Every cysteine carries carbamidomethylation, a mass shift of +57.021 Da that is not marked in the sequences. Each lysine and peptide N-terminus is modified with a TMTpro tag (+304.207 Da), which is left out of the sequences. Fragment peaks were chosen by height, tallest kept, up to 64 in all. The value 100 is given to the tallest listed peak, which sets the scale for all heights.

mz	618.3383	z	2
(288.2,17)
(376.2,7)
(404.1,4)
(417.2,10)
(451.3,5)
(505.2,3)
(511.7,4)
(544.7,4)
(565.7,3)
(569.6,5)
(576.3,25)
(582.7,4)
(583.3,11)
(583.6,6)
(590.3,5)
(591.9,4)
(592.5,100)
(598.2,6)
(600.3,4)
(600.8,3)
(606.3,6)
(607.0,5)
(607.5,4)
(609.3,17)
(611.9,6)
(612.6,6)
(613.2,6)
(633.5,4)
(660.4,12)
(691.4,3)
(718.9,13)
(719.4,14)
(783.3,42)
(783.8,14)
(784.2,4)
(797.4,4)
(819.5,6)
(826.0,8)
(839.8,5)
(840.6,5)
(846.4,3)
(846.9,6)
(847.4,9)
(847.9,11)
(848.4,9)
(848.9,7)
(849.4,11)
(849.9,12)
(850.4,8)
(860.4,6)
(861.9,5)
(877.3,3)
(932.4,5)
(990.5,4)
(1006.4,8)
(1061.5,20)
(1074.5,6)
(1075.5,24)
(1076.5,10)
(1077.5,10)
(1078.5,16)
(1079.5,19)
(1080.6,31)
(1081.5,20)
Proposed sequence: AAEGWLER (90%)
Mods: only the fixed ones
Elemental formula: C49[13C]7H87N13[15N]2O16
Precursor error: -0.8 ppm
Matched intensity: 16%
Bonds covered: 6 of 7
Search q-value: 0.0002
Protein match: Sporulation associated protein (KY5_3856, A0A291QBM6)
Organism: Streptomyces formicae
Observed mass: 1234.662 Da
Stretches of unproven order: A2-E3
Peak identities: 376.2 = b(1) | 417.2 = y(3) | 576.3 = b(3) | 609.3 = parent-H2O++ | 633.5 = b(4) | 660.4 = y(5) | 819.5 = b(5) | 860.4 = y(7) | 932.4 = b(6) | 1061.5 = b(7)

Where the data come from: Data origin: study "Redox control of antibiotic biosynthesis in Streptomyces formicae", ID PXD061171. The sample derives from Streptomyces formicae. Sample conditions: material: whole-cell biomass; medium: SFM agar; time: 5 days growth. The peptides come from proteins digested with trypsin. Instrument: Orbitrap Eclipse, CID. Fragment m/z values are accurate only to about 0.5.